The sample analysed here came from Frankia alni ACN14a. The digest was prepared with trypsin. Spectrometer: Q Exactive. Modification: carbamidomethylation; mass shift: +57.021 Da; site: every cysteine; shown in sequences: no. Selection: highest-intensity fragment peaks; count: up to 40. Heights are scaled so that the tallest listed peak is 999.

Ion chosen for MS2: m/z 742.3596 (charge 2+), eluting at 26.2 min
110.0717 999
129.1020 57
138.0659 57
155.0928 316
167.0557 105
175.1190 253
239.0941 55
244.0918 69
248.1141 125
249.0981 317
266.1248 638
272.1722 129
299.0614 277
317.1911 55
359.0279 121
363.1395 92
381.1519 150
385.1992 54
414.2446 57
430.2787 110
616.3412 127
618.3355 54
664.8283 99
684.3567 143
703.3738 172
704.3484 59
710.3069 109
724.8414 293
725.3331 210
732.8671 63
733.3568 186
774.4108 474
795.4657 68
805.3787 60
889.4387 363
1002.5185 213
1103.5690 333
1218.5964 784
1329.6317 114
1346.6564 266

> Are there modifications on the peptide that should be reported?
Nope.

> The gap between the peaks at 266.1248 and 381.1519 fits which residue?
The peaks are 115.0271 apart, matching aspartate (D) with residue mass 115.0269.

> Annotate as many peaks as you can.
110.0717 -> Imm-H, 175.1190 -> y1, 244.0918 -> internal QD, 248.1141 -> b2-H2O, 249.0981 -> b2-NH3, 266.1248 -> b2, 317.1911 -> y3, 363.1395 -> b3-H2O, 381.1519 -> b3, 430.2787 -> y4, 616.3412 -> y6, 664.8283 -> y13-H2O 2+, 703.3738 -> y7, 710.3069 -> b6, 733.3568 -> parent-H2O 2+, 774.4108 -> y8, 889.4387 -> y9, 1002.5185 -> y10, 1103.5690 -> y11, 1218.5964 -> y12, 1329.6317 -> y13-NH3, 1346.6564 -> y13

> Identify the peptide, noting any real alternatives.
HQDTLDASGELAAR (confidence 99%)

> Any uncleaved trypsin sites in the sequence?
There are none.

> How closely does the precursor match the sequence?
The theoretical m/z is 742.3604, which gives an error of -1.1 ppm.

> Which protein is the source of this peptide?
ATPase/kinase associated with arginine transport (argK, Q0RFZ9), residues 258 to 271.